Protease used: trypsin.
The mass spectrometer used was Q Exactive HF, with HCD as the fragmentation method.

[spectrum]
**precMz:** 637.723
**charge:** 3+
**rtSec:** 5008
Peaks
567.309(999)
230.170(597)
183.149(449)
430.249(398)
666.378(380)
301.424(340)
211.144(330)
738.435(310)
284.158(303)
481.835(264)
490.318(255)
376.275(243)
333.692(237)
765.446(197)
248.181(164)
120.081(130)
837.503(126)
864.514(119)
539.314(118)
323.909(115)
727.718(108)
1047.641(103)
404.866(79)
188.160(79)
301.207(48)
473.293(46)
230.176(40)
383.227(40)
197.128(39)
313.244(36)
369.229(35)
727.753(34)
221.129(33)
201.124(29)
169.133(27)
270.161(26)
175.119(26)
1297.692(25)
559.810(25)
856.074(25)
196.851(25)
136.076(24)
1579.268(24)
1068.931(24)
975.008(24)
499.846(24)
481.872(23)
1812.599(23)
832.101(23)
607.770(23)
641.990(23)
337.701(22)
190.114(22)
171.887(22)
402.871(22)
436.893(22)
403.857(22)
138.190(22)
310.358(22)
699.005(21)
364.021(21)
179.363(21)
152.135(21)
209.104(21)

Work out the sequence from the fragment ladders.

In neutral form, the 3+ precursor at m/z 637.723 has a mass of 1910.147 Da.

With water plus a proton (19.018) as the starting point, the y ladder from the C-terminus reads:
y1 376.275: +357.257 = K(+229.16)
y2 490.318: +114.043 = N
y4 738.435: +248.117 = a gap, perhaps F + T
y5 837.503: +99.068 = V
y7 1047.641: +210.138 = a gap, perhaps L/I + P
Remaining mass between the last y ion and MH+: 863.51 = a stretch of undetermined residues

The b ions, taken from the N-terminus, build up from a proton (1.007):
b1 301.207: +300.200 = A with the terminal +229.16
b2 430.249: +129.042 = E
b3 567.309: +137.060 = H
b4 666.378: +99.069 = V
b5 765.446: +99.068 = V
b6 864.514: +99.068 = V

These singly charged ions give only part of the sequence: [+229.1629]-AEHVVV[gap 210.138]V[gap 248.117]NK[+229.1629].

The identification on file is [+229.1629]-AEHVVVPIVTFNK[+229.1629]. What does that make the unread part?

Gap 210.138 -> PI (210.137)
Gap 248.117 -> TF (248.116)
The peptide's calculated mass is 1910.140 Da.

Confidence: very high, 99%
Assignments: 120.081: immonium F | 169.133: internal VP-CO | 183.149: internal PI-CO | 197.128: internal VP | 201.124: internal VT | 211.144: internal PI | 230.170: whole tag | 284.158: b_3++ | 301.207: b_1+ | 333.692: b_4++ | 376.275: y_1+ | 383.227: b_5++ | 430.249: b_2+ | 473.293: y_2-NH3+ | 490.318: y_2+ | 539.314: a_3+ | 567.309: b_3+ | 666.378: b_4+ | 738.435: y_4+ | 765.446: b_5+ | 837.503: y_5+ | 864.514: b_6+ | 1047.641: y_7+